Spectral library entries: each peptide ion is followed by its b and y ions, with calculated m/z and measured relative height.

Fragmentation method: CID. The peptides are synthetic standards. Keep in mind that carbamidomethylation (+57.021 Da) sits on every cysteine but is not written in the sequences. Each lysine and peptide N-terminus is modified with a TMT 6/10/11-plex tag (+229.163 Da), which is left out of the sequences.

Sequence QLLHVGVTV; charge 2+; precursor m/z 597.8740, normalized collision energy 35
219.134 4 y2
358.229 3 b1
361.232 43 b4^2
375.224 1 y4
410.766 25 b5^2
439.276 91 b6^2
471.313 4 b2
474.292 48 y5
488.811 100 b7^2
539.335 40 b8^2
611.351 3 y6
721.456 31 b4
820.524 12 b5
877.546 2 b6
976.614 3 b7

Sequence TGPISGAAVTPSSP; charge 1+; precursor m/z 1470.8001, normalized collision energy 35
598.376 8 b4
685.408 8 b5
742.430 11 b6
813.467 30 b7
884.504 50 b8
983.572 82 b9
1083.568 2 y12
1084.620 100 b10
1140.589 2 y13
1268.705 12 b12
1355.737 38 b13

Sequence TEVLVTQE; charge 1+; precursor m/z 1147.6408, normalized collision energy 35
331.218 1 b1
460.260 20 b2
559.329 35 b3
672.413 79 b4
771.481 100 b5
872.529 40 b6
1000.588 35 b7

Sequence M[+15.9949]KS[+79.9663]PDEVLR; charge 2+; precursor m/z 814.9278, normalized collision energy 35
288.203 1 y2
377.206 1 b1
387.271 2 y3
499.761 1 b4^2
516.314 8 y4
626.829 13 y8^2
671.330 1 b7^2
728.394 13 y6
734.464 100 b2
1113.542 5 b5
1242.584 1 b6
1454.737 2 b8

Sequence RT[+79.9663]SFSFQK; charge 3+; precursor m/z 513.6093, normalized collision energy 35
193.639 4 b1^2
252.671 1 y2^2
284.146 37 b2^2
326.205 4 y3^2
327.662 6 b3^2
369.721 3 y4^2
376.276 36 y1
386.271 7 b1
401.197 22 b4^2
443.255 3 y5^2
444.713 17 b5^2
486.771 100 y6^2
504.334 76 y2
567.285 3 b2
577.278 1 y7^2
582.276 22 b7^2
651.403 36 y3
654.317 7 b3
738.435 26 y4
801.386 2 b4
885.503 5 y5
972.535 16 y6

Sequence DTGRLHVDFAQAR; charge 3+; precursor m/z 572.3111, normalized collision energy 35
175.119 8 y1
223.130 1 y4^2
246.156 2 y2
330.187 11 b4^2
345.197 36 b1
374.215 2 y3
386.729 4 b5^2
403.711 1 y7^2
445.252 7 y4
446.245 14 b2
455.259 11 b6^2
472.241 5 y8^2
503.266 6 b3
504.793 13 b7^2
528.783 10 y9^2
562.307 94 b8^2
592.320 100 y5
606.833 1 y10^2
635.841 19 b9^2
659.367 4 b4
671.359 39 b10^2
685.868 87 y12^2
707.347 36 y6
735.389 65 b11^2
770.907 35 b12^2
772.451 10 b5
806.416 22 y7
909.510 1 b6
943.474 12 y8
1056.558 6 y9

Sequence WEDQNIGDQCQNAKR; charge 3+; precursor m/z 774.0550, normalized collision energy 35
359.232 4 y4^2
416.250 6 b1
503.277 5 y6^2
532.377 2 y2
545.292 13 b2
567.306 100 y7^2
603.414 4 y3
624.819 2 y8^2
653.330 15 y9^2
660.319 65 b3
709.872 17 y10^2
717.457 6 y4
766.894 1 y11^2
788.378 7 b4
830.923 38 y12^2
845.515 3 y5
888.436 23 y13^2
902.421 16 b5
952.958 14 y14^2
1005.546 2 y6
1015.505 11 b6
1072.526 12 b7
1073.523 30 b14^2
1133.605 7 y7
1187.553 41 b8
1305.653 4 y9
1315.612 2 b9

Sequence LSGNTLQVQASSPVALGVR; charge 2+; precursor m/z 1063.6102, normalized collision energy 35
331.209 4 y3
343.254 13 b1
430.286 11 b2
444.293 6 y4
487.308 7 b3
515.330 10 y5
601.351 27 b4
614.398 2 y6
656.373 1 y13^2
702.398 35 b5
711.451 39 y7
712.915 10 y14^2
798.483 32 y8
815.482 44 b6
885.515 46 y9
892.487 1 y18^2
943.541 100 b7
956.552 61 y10
1042.609 63 b8
1084.611 67 y11
1170.668 46 b9
1183.679 70 y12
1241.705 30 b10
1311.738 59 y13
1328.737 20 b11
1415.769 18 b12
1424.822 34 y14
1525.870 17 y15
1611.890 9 b14
1639.913 8 y16
1682.927 6 b15
1696.934 16 y17
1783.966 32 y18
1796.011 8 b16
1853.033 2 b17
1952.101 10 b18

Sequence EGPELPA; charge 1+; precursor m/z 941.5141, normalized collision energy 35
359.213 5 b1
416.234 4 b2
513.287 3 b3
642.330 59 b4
755.414 100 b5
852.466 5 b6

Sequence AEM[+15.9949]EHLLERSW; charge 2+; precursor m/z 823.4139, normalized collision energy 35
430.250 50 b2
448.230 50 y3
677.853 50 b9^2
690.357 25 y5
706.328 75 b4
721.369 75 b10^2
803.441 25 y6
940.500 100 y7
1069.542 25 y8
1198.598 25 b8